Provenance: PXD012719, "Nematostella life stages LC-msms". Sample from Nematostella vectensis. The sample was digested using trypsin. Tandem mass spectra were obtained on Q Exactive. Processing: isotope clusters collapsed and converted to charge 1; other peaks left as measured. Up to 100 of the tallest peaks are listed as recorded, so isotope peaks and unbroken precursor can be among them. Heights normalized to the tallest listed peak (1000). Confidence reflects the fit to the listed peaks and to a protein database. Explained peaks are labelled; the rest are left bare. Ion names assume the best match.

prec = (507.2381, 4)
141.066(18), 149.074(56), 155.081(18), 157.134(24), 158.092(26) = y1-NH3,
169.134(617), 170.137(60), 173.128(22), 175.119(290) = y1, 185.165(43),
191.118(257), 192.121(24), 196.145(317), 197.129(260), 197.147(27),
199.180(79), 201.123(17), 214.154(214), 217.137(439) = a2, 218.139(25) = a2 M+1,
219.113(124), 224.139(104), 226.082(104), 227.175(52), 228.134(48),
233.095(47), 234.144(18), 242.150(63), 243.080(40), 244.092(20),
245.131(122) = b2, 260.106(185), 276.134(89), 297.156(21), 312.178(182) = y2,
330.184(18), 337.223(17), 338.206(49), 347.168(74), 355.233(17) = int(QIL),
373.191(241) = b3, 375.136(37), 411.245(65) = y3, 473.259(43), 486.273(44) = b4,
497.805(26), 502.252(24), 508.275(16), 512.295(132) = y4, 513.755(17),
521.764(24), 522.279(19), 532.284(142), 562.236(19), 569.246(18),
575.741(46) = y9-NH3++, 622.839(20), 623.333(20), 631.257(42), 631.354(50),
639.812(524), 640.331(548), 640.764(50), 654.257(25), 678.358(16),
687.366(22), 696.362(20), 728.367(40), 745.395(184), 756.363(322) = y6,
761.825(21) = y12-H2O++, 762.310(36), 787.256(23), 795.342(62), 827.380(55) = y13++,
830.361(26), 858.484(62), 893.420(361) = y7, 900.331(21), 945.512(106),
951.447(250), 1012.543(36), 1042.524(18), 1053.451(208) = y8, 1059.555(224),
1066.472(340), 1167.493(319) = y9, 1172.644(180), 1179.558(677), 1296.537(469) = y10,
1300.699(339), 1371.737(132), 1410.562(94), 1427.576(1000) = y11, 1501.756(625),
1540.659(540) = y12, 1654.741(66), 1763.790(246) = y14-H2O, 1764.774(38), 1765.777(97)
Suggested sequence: IMQILMENC(cam)HDETVHR
P(correct): 0.99
Elemental formula: C83H136N26O27S3
Precursor error: +0.1 ppm
Intensity explained: 38%
Protein match: Importin N-terminal domain-containing protein (NEMVEDRAFT_v1g182805, A7RWP4)
Protein positions: 692-707
Organism: Nematostella vectensis